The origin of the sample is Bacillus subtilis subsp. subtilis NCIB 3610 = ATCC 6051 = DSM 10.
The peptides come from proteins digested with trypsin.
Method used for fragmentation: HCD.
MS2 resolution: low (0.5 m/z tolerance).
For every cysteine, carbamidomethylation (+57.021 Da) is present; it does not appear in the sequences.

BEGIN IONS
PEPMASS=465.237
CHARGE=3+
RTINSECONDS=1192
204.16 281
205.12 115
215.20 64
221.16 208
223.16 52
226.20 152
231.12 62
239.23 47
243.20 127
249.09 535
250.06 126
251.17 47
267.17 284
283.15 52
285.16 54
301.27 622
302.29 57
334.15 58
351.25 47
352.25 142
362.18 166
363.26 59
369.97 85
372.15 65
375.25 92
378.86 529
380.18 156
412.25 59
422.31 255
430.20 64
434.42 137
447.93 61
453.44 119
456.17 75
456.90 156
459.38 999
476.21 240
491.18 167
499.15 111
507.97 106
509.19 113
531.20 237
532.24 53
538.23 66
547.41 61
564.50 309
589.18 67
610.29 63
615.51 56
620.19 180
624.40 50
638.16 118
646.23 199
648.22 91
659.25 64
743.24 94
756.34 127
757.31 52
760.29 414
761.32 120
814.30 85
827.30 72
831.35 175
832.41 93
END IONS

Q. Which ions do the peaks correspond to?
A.
y2+ +GK	204.16
y3+ +P	301.27
y4+ +E	430.20
y5+ +T	531.20
y6+ +K	659.25
y7+ +P	756.34
y7++	378.86
y9++ +EE	507.97
y10++ +I	564.50
b2+ +EH	267.17
b3+ +I	380.18
b4+ +E	509.19
b5+ +E	638.16
b9++	547.41
y4-H2O+	412.25
b2-H2O+	249.09
b3-H2O+	362.18
b4-H2O+	491.18
b5-H2O+	620.19
a2+	239.23
a3+	352.25
prec-H2O+++	459.38
b3-H2O+ isotope	363.26
y5+ isotope	532.24
y7+ isotope	757.31

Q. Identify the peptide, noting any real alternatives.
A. EHIEEPKTEPGK
Chance of being right: 99%

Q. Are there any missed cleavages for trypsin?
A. The chain stayed uncut after K7, which makes 1.

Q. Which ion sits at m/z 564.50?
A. The ion at m/z 564.50 is y10++, corresponding to the last 10 residues (IEEPKTEPGK), charge 2+.

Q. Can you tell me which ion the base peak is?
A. What appears at m/z 459.38 is prec-H2O+++, namely the whole peptide after loss of water.